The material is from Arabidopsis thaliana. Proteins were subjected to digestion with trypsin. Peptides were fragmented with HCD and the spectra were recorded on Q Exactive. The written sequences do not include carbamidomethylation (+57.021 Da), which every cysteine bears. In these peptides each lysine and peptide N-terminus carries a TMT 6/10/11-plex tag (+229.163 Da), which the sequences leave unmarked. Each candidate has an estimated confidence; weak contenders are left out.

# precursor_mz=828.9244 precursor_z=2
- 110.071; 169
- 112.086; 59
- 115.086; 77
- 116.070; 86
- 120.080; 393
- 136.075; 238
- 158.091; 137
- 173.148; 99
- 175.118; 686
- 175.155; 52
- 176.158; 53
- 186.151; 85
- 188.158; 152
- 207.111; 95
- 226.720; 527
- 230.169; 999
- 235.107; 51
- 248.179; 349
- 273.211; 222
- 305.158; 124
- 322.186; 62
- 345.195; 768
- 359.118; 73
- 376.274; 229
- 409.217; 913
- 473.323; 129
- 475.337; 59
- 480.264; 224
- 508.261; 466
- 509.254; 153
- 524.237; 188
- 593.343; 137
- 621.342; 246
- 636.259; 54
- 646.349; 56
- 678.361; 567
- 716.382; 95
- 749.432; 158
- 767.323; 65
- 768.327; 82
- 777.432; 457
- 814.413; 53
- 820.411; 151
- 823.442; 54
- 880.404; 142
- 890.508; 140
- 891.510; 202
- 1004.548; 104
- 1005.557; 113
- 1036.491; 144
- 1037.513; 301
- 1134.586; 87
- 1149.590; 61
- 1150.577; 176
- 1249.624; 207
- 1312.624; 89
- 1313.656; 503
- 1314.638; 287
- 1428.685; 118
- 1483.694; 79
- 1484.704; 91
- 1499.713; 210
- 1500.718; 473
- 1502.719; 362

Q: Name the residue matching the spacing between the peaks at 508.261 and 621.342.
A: The residue matching the gap of 113.081 is leucine or isoleucine (L/I), residue mass 113.084.

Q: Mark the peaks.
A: 175.118 y1 | 322.186 y2 | 409.217 y3 | 524.237 y4 | 767.323 y6 | 880.404 y7 | 1036.491 y9 | 1149.590 y10 | 1312.624 y11 | 345.195 b1 | 508.261 b2 | 621.342 b3 | 678.361 b4 | 777.432 b5 | 890.508 b6 | 1004.548 b7 | 158.091 y1-NH3 | 305.158 y2-NH3 | 636.259 y5-NH3 | 480.264 a2 | 593.343 a3 | 749.432 a5 | 820.411 parent-NH3 2+ | 207.111 int SF-CO | 235.107 int SF | 359.118 int NED | 112.086 immonium R-NH3 | 120.080 immonium F | 136.075 immonium Y | 230.169 tag ion | 1005.557 b7 iso1

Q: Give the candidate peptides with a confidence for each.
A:
1) DYLGVLNEDSFR: 0.99